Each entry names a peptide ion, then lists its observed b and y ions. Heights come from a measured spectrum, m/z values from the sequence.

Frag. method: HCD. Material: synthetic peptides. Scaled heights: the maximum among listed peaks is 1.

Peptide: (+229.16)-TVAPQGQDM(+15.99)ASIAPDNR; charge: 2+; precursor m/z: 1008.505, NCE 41
175.119		0.160 "y1"
289.162		1.000 "y2"
331.218		0.610 "b1"
404.189		0.020 "y3"
430.286		0.710 "b2"
501.242		0.170 "y4"
501.323		0.560 "b3"
572.279		0.120 "y5"
598.376		0.020 "b4"
685.363		0.090 "y6"
726.435		0.100 "b5"
772.395		0.060 "y7"
783.456		0.040 "b6"
843.432		0.090 "y8"
911.515		0.050 "b7"
1026.542		0.060 "b8"

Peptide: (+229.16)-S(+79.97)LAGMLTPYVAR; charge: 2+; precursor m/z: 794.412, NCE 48
175.119		1.000 "y1"
246.156		0.190 "y2"
397.169		0.180 "b1"
581.290		0.070 "b3"
605.341		0.300 "y5"
638.311		0.150 "b4"
706.388		0.040 "y6"
769.352		0.110 "b5"
819.472		0.040 "y7"
1007.534		0.060 "y9"
1078.571		0.040 "y10"

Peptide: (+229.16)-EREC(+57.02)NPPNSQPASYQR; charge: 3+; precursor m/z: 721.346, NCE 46
175.119		0.820 "y1"
258.161		0.220 "b2 2+"
303.178		0.120 "y2"
322.682		0.170 "b3 2+"
359.213		0.240 "b1"
361.185		0.040 "y6 2+"
402.697		0.190 "b4 2+"
459.719		1.000 "b5 2+"
466.241		0.160 "y3"
508.245		0.730 "b6 2+"
515.314		0.090 "b2"
553.273		0.250 "y4"
556.771		0.160 "b7 2+"
613.793		0.410 "b8 2+"
624.310		0.310 "y5"
644.357		0.150 "b3"
657.309		0.210 "b9 2+"
804.387		0.140 "b4"
805.383		0.060 "b12 2+"
849.421		0.090 "y7"
902.413		0.200 "y15 2+"
918.430		0.740 "b5"
936.453		0.230 "y8"
1050.496		0.200 "y9"
1147.549		0.370 "y10"
1226.578		0.040 "b8"
1244.602		0.160 "y11"
1313.611		0.050 "b9"
1441.669		0.040 "b10"

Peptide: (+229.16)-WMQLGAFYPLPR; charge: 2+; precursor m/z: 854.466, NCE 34
175.119		0.150 "y1"
272.172		0.370 "y2"
385.256		0.030 "y3"
416.250		1.000 "b1"
482.309		0.430 "y4"
547.290		0.450 "b2"
645.372		0.150 "y5"
675.349		0.500 "b3"
788.433		0.290 "b4"
792.440		0.110 "y6"
845.454		0.260 "b5"
863.477		0.090 "y7"
916.491		0.340 "b6"
920.499		0.410 "y8"
1033.583		0.220 "y9"
1063.560		0.310 "b7"
1161.641		0.220 "y10"
1226.623		0.250 "b8"
1292.682		0.330 "y11"
1436.760		0.060 "b10"

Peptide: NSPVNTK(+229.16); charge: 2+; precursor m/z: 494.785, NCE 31
202.082		0.090 "b2"
299.135		0.040 "b3"
376.276		0.330 "y1"
394.247		1.000 "y5 2+"
437.763		0.090 "y6 2+"
477.323		0.240 "y2"
591.366		0.890 "y3"
690.435		0.280 "y4"
787.488		0.280 "y5"

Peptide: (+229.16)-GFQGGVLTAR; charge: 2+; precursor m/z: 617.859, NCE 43
175.119		1.000 "y1"
246.156		0.050 "y2"
287.192		0.110 "b1"
347.204		0.040 "y3"
434.260		0.070 "b2"
460.288		0.120 "y4"
562.319		0.060 "b3"
616.378		0.020 "y6"
619.340		0.050 "b4"
673.399		0.070 "y7"
676.362		0.250 "b5"
775.430		0.190 "b6"
801.458		0.040 "y8"
888.514		0.040 "b7"
948.526		0.030 "y9"

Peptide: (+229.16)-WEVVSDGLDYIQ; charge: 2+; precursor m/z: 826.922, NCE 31
147.076		0.560 "y1"
260.160		0.320 "y2"
416.250		0.050 "b1"
545.292		0.130 "b2"
644.361		0.310 "b3"
743.429		0.640 "b4"
830.461		0.200 "b5"
945.488		0.260 "b6"
1002.509		0.380 "b7"
1115.593		0.120 "b8"
1230.620		1.000 "b9"
1393.684		0.370 "b10"
1506.768		0.080 "b11"

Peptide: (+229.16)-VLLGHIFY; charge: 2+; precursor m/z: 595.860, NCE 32
182.081		0.010 "y1"
329.150		0.070 "y2"
329.239		0.020 "b1"
375.247		1.000 "b5 2+"
431.789		0.230 "b6 2+"
442.323		0.030 "b2"
505.323		0.070 "b7 2+"
555.407		0.050 "b3"
612.428		0.470 "b4"
749.487		0.320 "b5"
862.571		0.040 "b6"

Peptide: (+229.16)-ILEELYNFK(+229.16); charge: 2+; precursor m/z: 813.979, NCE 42
343.254		1.000 "b1"
376.276		0.470 "y1"
456.338		0.350 "b2"
457.271		0.010 "y5 2+"
523.344		0.280 "y2"
585.381		0.380 "b3"
637.387		0.220 "y3"
714.424		0.540 "b4"
800.450		0.170 "y4"
827.508		0.240 "b5"
913.534		0.080 "y5"
990.571		0.090 "b6"
1042.577		0.050 "y6"
1104.614		0.070 "b7"
1171.620		0.040 "y7"
1251.682		0.020 "b8"
1284.704		0.050 "y8"

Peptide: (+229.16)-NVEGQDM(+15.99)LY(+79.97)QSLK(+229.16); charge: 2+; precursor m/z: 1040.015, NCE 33
344.213		0.540 "b1"
376.276		1.000 "y1"
443.282		0.440 "b2"
489.360		0.290 "y2"
572.324		0.680 "b3"
576.392		0.330 "y3"
629.346		0.180 "b4"
704.450		0.250 "y4"
757.404		0.260 "b5"
872.431		0.740 "b6"
947.480		0.150 "y5"
1019.467		0.100 "b7"
1060.564		0.090 "y6"
1132.551		0.060 "b8"
1207.599		0.110 "y7"
1507.707		0.070 "y10"

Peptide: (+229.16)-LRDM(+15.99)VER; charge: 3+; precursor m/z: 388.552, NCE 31
175.119		1.000 "y1"
202.119		0.050 "y3 2+"
250.181		0.270 "b2 2+"
275.636		0.020 "y4 2+"
304.162		0.690 "y2"
307.695		0.870 "b3 2+"
343.254		0.210 "b1"
381.212		0.130 "b4 2+"
403.230		0.750 "y3"
411.200		0.020 "y6 2+"
430.747		0.080 "b5 2+"
495.268		0.260 "b6 2+"
499.355		0.030 "b2"
550.265		0.090 "y4"
614.382		0.030 "b3"
665.292		0.040 "y5"

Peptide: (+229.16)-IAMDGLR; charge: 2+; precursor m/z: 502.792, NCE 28
175.119		0.290 "y1"
343.254		0.110 "b1"
345.224		1.000 "y3"
414.291		0.060 "b2"
460.251		0.020 "y4"
545.332		0.050 "b3"
591.292		0.020 "y5"
660.359		0.680 "b4"
662.329		0.110 "y6"
717.380		0.170 "b5"
830.464		0.110 "b6"